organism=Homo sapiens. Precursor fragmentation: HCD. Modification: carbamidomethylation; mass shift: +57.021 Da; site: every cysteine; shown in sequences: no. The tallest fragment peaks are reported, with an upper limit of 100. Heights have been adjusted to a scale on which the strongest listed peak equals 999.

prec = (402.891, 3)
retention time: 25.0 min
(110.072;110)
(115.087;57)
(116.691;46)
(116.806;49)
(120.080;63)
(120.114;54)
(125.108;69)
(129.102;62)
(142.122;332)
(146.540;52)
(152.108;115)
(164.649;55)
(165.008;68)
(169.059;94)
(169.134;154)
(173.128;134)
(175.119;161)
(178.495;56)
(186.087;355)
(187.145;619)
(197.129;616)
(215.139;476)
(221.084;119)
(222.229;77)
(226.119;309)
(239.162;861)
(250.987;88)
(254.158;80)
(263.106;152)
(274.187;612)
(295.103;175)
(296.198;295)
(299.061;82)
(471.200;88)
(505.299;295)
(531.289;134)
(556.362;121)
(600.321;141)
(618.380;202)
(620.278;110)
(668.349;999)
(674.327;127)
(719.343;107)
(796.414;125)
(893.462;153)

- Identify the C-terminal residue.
  It is arginine (R).

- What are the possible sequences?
  LTVPQHQEVR [99%]

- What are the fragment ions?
  - y1, 175.119
- y2, 274.187
- y4, 531.289
- y5, 668.349
- y6, 796.414
- y7, 893.462
- b2, 215.139
- b2-H2O, 197.129
- b3-H2O, 296.198
- a2, 187.145
- internal PQ, 226.119
- internal PQHQE, 620.278
- imm H, 110.072

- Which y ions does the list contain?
  y1, y2, y4, y5, y6 and y7.

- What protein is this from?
  HCLS1-binding protein 3 (HS1BP3, Q53T59), residues 22 to 31.

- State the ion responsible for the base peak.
  The ion y5 accounts for m/z 668.349: the last 5 residues (HQEVR), charge 1+.

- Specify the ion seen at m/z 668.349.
  The ion y5 accounts for m/z 668.349: the last 5 residues (HQEVR), charge 1+.